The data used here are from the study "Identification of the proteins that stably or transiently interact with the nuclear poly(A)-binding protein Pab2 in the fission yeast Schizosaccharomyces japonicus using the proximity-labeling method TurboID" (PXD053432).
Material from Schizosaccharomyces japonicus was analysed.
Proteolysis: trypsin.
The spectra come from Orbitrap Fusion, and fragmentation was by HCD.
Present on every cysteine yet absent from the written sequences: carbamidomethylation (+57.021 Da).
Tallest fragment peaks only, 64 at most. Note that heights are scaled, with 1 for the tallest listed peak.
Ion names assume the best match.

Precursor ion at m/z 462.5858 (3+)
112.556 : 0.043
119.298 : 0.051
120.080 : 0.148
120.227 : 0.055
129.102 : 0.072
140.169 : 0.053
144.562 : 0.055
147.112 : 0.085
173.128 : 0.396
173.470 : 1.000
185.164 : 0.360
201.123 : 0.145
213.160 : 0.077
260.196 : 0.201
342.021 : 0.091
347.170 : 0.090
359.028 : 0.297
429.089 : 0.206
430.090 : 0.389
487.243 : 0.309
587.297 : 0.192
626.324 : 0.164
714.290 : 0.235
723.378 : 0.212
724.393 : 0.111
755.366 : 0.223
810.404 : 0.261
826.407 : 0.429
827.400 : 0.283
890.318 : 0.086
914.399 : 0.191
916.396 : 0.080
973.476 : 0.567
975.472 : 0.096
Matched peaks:
* 147.112 = y_1 +K
* 260.196 = y_2 +L
* 626.324 = y_5 +HND
* 755.366 = y_6 +E
* 826.407 = y_7 +A
* 973.476 = y_8 +F
* 487.243 = y_8++
* 587.297 = y_10++ +SL
* 213.160 = b_2 +IV
* 129.102 = y_1-H2O
* 185.164 = a_2
* 120.080 = immonium F
Top candidate: IVSLFAEHNDLK (high, 99%)
Mods: none | Formula: C63H100N16O19 | Calculated mass: 1384.7351 Da | Cleavages seen: 7 of 11 | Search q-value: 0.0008 | Measured neutral mass: 1384.736 Da | Residues the ladder does not order: I1-V2, S3-L4, H8-D10